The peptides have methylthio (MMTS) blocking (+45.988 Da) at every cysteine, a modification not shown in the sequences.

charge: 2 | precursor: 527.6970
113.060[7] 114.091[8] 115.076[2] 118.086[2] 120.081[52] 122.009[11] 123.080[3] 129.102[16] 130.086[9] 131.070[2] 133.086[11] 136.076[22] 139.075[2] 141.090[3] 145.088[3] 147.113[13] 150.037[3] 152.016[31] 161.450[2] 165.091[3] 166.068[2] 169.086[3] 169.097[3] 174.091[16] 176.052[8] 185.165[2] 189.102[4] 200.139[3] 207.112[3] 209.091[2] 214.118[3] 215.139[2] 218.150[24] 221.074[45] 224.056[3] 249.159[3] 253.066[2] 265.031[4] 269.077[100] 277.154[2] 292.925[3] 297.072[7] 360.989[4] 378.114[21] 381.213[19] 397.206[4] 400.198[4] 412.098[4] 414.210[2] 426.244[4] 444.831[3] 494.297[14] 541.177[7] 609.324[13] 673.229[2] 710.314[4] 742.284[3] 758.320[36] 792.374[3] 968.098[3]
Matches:
1. CFCDLYAK, 99%
Modifications: only the fixed ones | Molecular formula: C45H67N9O12S4 | Calculated monoisotopic mass: 1053.3792 Da | Precursor error: +0.2 ppm | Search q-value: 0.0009 | Source protein: Four and a half LIM domains protein 2 (FHL2, Q14192) | Species: Homo sapiens | Neutral mass: 1053.379 Da
Fragment assignments: 120.081 (immonium F); 122.009 (a1); 129.102 (y1-H2O); 130.086 (y1-NH3); 136.076 (immonium Y); 147.113 (y1); 200.139 (y2-H2O); 218.150 (y2); 249.159 (int(LY-CO)); 265.031 (int(CD)); 269.077 (a2); 277.154 (int(LY)); 297.072 (b2); 378.114 (int(CDL)); 381.213 (y3); 412.098 (int(FCD)); 494.297 (y4); 541.177 (int(CDLY)); 609.324 (y5); 758.320 (y6)

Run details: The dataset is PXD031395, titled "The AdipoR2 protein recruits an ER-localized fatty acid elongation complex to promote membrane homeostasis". The study's record names Caenorhabditis elegans and Homo sapiens. Sample conditions: strain: HEK293; material: cells; genotype: HA::AdipoR2 stable expression; extract: anti-HA immunoprecipitate; method: Q Exactive HF, HCD. Enzyme used for proteolysis: trypsin. Fragmentation type: HCD.